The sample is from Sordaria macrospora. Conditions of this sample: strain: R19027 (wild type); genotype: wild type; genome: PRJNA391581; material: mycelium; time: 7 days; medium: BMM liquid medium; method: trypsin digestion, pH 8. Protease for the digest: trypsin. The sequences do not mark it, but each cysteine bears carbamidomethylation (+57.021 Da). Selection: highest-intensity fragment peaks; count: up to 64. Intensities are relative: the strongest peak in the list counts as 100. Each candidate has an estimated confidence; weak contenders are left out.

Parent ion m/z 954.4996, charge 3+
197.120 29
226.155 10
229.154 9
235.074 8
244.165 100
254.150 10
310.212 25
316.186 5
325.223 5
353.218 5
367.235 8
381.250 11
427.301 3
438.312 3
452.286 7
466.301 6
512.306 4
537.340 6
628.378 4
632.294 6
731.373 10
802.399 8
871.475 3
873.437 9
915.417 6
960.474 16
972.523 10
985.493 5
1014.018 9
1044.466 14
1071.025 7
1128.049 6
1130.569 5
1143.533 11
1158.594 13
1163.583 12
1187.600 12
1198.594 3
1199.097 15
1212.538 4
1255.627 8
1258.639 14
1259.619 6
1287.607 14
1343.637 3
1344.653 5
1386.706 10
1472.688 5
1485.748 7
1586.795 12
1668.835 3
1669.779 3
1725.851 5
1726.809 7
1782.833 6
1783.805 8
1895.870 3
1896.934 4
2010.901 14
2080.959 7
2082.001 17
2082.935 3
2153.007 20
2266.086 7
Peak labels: y2 244.165; int(PVL) 310.212; b14-NH3 1258.639; y10 1158.594; y14 1586.795; int(PVLA) 381.250; y12 1386.706; b3 254.150; a3 226.155; y8 972.523; y13 1485.748; int(PVLAA) 452.286; b6 537.340; b5 466.301; b4 353.218; a4 325.223; y5 628.378; y23++ 1198.594; y7 871.475
Proposed peptides:
- GVPVLAANNGGPVETVVEGETGWLRDPK: good, 90%
Molecular formula: C126H201N35O41 | Calculated mass: 2860.4719 Da | Precursor error: +1.8 ppm | Share of listed intensity explained: 41% | Protein's organism: Sordaria macrospora | Observed mass: 2860.477 Da | Residues whose order the peaks leave open: G1-P3, A7-E14, V17-E18, G19-E20, G22-W23, L24-D26, P27-K28